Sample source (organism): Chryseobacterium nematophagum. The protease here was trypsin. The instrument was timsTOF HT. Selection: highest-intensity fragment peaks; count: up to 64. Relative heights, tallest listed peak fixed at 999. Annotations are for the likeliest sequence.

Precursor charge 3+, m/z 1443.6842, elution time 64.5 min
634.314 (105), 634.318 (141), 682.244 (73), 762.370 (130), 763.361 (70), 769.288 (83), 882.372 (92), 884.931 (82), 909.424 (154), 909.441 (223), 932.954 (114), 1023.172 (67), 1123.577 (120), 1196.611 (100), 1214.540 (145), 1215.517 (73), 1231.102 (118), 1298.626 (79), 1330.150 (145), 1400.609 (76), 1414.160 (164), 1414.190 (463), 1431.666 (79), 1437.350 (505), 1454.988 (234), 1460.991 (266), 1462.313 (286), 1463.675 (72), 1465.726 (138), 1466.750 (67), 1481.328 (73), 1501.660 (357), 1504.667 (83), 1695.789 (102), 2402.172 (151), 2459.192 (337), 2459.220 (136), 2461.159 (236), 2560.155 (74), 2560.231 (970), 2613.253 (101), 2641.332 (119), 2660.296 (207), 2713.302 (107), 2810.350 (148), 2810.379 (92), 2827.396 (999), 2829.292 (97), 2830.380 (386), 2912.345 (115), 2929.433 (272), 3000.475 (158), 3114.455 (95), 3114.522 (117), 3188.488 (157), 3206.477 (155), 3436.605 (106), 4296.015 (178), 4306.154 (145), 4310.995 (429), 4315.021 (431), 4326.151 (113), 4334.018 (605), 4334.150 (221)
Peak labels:
y6+	634.314
y7+	762.370
y8+	909.441
y10+	1123.577
y21+	2402.172
y22+	2459.192
y23+	2560.231
y24++	1330.150
y26+	2827.396
y26++	1414.190
b6+	682.244
b7+	769.288
b8+	882.372
b11+	1215.517
b13+	1400.609
b14+	1501.660
b26+	2713.302
y24-H2O+	2641.332
b27-NH3+	2810.350
b30-NH3+	3188.488
p-H2O+++	1437.350
Best hit: M(ox)DFSNASLGYLNATPAVTGPVDLNFTNTNYTIFQGTNNTK isolated at M+1
How sure: 90%
Mods: oxidation on M1; Molecular formula: C190H287N49O65S; Theoretical neutral mass: 4327.0379 Da; Observed mass: 4328.031 Da (M+1 peak); Residues the ladder does not order: M1-A6, G9-L11, N12-A13, P15-A16, P20-T26, N27-Y30, T31-I32, G35-K40